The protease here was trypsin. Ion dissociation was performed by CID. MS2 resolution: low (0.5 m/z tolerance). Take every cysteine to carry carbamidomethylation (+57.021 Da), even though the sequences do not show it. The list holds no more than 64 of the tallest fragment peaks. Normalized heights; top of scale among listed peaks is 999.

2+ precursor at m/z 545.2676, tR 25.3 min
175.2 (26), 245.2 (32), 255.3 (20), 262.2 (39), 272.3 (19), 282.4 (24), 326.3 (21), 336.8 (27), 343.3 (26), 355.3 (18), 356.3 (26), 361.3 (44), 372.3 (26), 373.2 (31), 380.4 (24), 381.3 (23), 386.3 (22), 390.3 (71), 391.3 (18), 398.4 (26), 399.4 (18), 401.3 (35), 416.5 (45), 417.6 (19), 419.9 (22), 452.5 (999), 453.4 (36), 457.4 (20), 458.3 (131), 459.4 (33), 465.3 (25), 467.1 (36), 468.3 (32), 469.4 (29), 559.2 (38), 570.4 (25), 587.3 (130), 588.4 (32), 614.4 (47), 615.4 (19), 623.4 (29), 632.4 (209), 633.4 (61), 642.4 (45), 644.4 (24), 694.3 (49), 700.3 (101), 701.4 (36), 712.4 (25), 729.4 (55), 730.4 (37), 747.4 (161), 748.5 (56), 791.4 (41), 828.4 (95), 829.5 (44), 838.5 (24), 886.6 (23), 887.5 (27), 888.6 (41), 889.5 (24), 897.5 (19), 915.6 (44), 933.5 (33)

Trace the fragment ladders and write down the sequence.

Taking the precursor at m/z 545.2676 with its charge of 2+, we get a neutral mass of 1088.521 Da.

y ions in order from the C-terminus, measured from water plus a proton (19.018):
y1 175.2: +156.2 = R
y2 262.2: +87.0 = S
y3 390.3: +128.1 = K/Q
y5 632.4: +242.1 = a gap that fits E + L/I, or K/Q + N (order open)
y6 747.4: +115.0 = D
Last y ion to whole peptide (MH+): 342.1 = a gap that fits R + W (order open)

The b-ion series, read from the N-terminus, with a start of 1.007 (one proton):
b? 343.3: +342.3 = a gap that fits R + W (order open)
b? 458.3: +115.0 = D
b? 587.3: +129.0 = E
b? 700.3: +113.0 = L/I
b? 828.4: +128.1 = K/Q
b? 915.6: +87.2 = S
How far from the last b ion to MH+ minus water? 155.9 = R

Partial sequence: [342.3 Da]DEL(K/Q)SR. L stands for leucine or isoleucine, which have the same mass.

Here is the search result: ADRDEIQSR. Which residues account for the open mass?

ADR accounts for the 342.3 gap (calc. 342.165).
Peptide mass: 1088.521 Da (calculated).

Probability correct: 0.99
Peak assignments:
175.2	y1
262.2	y2
390.3	y3
632.4	y5
747.4	y6
452.5	y7++
343.3	b3
458.3	b4
587.3	b5
700.3	b6
828.4	b7
915.6	b8
245.2	y2-NH3
372.3	y3-H2O
373.2	y3-NH3
614.4	y5-H2O
729.4	y6-H2O
886.6	y7-NH3
570.4	b5-NH3
897.5	b8-H2O
887.5	a8
391.3	y3 13C
459.4	b4 13C
588.4	b5 13C
633.4	y5 13C
701.4	b6 13C
748.5	y6 13C
829.5	b7 13C